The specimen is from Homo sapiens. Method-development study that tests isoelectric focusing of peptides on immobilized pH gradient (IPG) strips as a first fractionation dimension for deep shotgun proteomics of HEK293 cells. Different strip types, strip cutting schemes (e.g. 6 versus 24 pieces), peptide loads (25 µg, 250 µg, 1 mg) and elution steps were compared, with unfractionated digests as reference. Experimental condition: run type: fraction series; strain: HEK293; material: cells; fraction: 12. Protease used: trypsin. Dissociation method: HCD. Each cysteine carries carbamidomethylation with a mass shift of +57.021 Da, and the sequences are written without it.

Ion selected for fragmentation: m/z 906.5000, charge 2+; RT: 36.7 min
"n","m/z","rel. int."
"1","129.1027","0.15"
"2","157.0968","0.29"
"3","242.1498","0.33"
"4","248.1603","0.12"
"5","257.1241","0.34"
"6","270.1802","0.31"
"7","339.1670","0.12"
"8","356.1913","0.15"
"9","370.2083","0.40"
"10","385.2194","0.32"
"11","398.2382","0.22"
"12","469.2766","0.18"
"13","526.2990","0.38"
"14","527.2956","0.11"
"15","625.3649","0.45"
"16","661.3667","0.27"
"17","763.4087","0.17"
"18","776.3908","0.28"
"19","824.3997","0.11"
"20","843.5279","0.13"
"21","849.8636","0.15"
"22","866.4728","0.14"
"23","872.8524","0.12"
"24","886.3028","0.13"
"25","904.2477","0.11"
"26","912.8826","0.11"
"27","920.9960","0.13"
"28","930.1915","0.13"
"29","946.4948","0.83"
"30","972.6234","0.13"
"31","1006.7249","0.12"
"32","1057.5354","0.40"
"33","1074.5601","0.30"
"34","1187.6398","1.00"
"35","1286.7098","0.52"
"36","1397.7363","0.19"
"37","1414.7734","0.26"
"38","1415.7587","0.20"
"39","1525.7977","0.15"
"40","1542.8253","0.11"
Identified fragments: 129.1027 = a1, 157.0968 = b1, 242.1498 = int IQ, 248.1603 = y2, 257.1241 = int QQ, 270.1802 = b2, 356.1913 = int QQV, 370.2083 = int IQQ, 385.2194 = y3, 398.2382 = b3, 469.2766 = int IQQV, 526.2990 = b4, 625.3649 = b5, 661.3667 = y5, 763.4087 = y13-NH3++, 776.3908 = y6, 946.4948 = y8, 1057.5354 = y9-NH3, 1074.5601 = y9, 1187.6398 = y10, 1286.7098 = y11, 1397.7363 = y12-NH3, 1414.7734 = y12, 1525.7977 = y13-NH3, 1542.8253 = y13
Potential peptides: {"[Carbamyl]-IIQQVLQGLDYLHTK": 0.90}
Modifications: carbamylation on the N-terminus; Molecular formula: C82H134N22O24; Calculated mass: 1810.9941 Da; Mass error: -4.8 ppm; Intensity explained: 81%; Backbone bonds with an ion: 11 of 14; Species: Homo sapiens